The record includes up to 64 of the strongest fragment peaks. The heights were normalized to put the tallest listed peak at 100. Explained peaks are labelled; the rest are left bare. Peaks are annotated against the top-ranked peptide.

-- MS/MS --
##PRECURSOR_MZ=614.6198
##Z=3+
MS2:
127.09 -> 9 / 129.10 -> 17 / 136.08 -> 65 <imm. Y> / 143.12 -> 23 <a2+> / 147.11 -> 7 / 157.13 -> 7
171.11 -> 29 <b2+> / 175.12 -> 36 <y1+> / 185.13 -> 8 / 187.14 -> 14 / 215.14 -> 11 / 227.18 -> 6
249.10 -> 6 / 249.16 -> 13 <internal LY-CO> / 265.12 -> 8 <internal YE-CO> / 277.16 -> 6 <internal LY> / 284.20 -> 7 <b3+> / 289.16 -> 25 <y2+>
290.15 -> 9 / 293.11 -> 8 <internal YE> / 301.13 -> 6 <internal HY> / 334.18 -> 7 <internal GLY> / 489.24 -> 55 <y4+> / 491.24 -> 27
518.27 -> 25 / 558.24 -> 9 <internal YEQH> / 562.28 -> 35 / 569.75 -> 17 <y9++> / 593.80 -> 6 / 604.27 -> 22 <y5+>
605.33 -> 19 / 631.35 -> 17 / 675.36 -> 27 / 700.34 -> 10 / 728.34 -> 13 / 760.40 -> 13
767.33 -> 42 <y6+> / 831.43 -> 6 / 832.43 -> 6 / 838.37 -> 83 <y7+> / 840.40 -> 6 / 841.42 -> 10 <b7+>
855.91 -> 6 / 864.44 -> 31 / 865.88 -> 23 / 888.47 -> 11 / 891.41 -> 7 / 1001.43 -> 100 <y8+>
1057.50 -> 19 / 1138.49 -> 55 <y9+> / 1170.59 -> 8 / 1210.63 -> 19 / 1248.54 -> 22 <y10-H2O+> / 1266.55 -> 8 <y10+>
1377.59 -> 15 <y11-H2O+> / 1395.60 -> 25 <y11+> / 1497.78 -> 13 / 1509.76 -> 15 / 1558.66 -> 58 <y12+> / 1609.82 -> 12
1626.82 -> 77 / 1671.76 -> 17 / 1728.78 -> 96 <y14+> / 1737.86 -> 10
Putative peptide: IGLYEQHYAYDAENR (firm)
Modifications: none
Formula: C82H116N22O27
Precursor error: -0.2 ppm
Explained intensity: 60%
From protein: PAAR domain-containing protein (HWQ14_21725, A0A7H8UN48)
Protein positions: 1062-1076
Taxon: Enterobacter cloacae
Observed mass: 1840.838 Da

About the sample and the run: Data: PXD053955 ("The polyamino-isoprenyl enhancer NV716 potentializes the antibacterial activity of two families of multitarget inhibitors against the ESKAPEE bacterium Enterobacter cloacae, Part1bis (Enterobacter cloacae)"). Sample origin: Enterobacter cloacae. Experimental condition: strain: ATCC 23355; material: cell lysate; extract: streptavidin enrichment of click-labelled proteins. Cleaved with trypsin. Spectra from Q Exactive Plus. Processing: isotope clusters collapsed and converted to charge 1; other peaks left as measured.